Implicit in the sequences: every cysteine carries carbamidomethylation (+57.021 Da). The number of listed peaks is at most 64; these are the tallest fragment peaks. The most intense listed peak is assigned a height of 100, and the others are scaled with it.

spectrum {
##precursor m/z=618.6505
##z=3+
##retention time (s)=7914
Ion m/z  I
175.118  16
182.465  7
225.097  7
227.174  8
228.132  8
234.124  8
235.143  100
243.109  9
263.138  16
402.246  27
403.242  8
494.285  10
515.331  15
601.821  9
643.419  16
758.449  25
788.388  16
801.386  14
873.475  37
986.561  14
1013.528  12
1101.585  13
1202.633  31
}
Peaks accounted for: y1 +R 175.118, y3 +LN 402.246, y4 +I 515.331, y5 +K 643.419, y6 +D 758.449, y7 +D 873.475, y8 +I 986.561, y9 +D 1101.585, y10 +T 1202.633, y10^2 601.821, b2 +YV 263.138, a2 235.143, IL internal 227.174, VQ internal 228.132, QN internal 243.109
Putative peptide: YVQNFTDIDDKILNR - 99%
Modifications: none; Calculated mass: 1852.9319 Da; Intensity explained: 81%; Bonds covered: 10 of 14; Measured neutral mass: 1852.930 Da; Residues whose order the peaks leave open: Y1-V2, Q3-F5, L13-N14

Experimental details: Protein digestion was performed with trypsin. Acquisition instrument: Q Exactive HF.